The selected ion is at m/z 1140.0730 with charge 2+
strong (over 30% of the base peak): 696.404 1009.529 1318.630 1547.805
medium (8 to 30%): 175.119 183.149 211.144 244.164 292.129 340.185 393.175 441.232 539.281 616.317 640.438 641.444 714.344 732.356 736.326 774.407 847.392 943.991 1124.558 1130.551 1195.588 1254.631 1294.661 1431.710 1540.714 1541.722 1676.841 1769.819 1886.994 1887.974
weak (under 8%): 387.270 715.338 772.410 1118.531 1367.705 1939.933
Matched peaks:
- 1009.529: y9
- 1547.805: y15
- 696.404: y6
- 340.185: internal PIE
- 1294.661: y12
- 714.344: b6-H2O
- 292.129: b2
- 1195.588: y11
- 774.407: y15++
- 539.281: internal PGVVAD
- 393.175: b3
- 441.232: internal TPIE
- 1886.994: y18
- 732.356: b6
- 1676.841: y16
- 211.144: internal PI
- 1124.558: y10
- 183.149: internal PI-CO
- 943.991: y18++
- 175.119: y1
- 387.270: y3
Putative IDs:
1. YQTPIEPGVVADPSEPPDVIR: highly likely, 90%
Modifications: none | Formula: C102H159N25O34 | Calculated monoisotopic mass: 2278.1481 Da | Bond coverage: 11 of 20 | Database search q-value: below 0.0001

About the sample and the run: Origin (species): Nasonia vitripennis. Enzyme used for proteolysis: trypsin. The peptides were measured on Q Exactive HF.